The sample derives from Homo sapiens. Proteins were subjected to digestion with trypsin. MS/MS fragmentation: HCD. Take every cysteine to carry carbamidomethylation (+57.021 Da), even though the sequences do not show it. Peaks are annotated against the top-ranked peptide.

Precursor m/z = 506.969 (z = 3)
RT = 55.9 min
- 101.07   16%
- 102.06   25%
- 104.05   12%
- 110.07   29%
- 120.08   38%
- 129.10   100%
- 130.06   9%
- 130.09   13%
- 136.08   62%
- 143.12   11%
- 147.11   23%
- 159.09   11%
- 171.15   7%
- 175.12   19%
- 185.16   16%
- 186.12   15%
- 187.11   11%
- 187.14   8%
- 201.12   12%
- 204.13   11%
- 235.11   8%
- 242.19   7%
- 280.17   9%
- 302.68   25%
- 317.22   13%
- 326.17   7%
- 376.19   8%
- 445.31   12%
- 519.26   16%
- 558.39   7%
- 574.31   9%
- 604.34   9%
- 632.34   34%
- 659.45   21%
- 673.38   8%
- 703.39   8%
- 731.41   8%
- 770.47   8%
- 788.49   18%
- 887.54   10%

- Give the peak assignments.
  y1-H2O+	129.10
b3-H2O++	120.08
b6+	632.34
imm E	102.06
y1+	147.11
y6+	659.45
y7+	788.49
b5+	519.26
a2+	101.07
y2-H2O+	186.12
y1-NH3+	130.09
y3+	317.22
y4+	445.31
y2+	204.13
y2-NH3+	187.11
a6+	604.34
b7+	731.41
DFL internal	376.19
y7-H2O+	770.47
y5+	558.39

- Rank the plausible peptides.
  AGKDFLVETIKLGK
Est. probability: 99%
Other contenders: none close

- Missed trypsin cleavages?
  The number of missed sites is 2: after K3 and K11.